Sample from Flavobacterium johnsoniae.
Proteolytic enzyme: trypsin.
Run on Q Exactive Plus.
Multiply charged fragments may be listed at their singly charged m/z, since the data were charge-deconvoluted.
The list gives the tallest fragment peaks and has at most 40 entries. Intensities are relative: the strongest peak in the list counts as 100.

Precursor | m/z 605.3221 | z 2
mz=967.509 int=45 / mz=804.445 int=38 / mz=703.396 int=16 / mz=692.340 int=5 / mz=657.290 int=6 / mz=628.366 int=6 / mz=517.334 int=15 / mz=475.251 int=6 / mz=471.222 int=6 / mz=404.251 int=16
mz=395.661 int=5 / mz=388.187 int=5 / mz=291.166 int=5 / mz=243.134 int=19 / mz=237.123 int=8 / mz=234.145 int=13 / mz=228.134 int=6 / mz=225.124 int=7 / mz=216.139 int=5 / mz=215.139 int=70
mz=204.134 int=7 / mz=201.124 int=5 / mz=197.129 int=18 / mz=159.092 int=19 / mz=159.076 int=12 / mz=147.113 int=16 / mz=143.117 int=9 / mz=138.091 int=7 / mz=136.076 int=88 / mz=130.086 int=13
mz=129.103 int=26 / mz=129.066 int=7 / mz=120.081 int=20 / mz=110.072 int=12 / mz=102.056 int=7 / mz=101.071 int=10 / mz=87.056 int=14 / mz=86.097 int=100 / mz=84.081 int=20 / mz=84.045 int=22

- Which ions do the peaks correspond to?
  147.11 y1 +K
234.15 y2 +S
404.25 y4 +GI
517.33 y5 +L
703.40 y6 +E[+57.0215]
804.45 y7 +T
967.51 y8 +Y
243.13 b2 +EI
129.10 y1-H2O
130.09 y1-NH3
475.25 y8-H2O++
225.12 b2-H2O
388.19 b3-H2O
102.06 a1
215.14 a2
201.12 int IS
84.05 immonium E-H2O
84.08 immonium K-NH3
86.10 immonium L/I
136.08 immonium Y

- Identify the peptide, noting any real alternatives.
  1) EIYTE[+57.0215]LGISK - fairly high, 90%

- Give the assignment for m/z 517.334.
  The identity of the m/z 517.334 peak is y5: the last 5 residues (LGISK), charge 1+.

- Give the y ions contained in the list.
  y1, y2, y4, y5, y6, y7 and y8.

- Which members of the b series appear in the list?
  b2.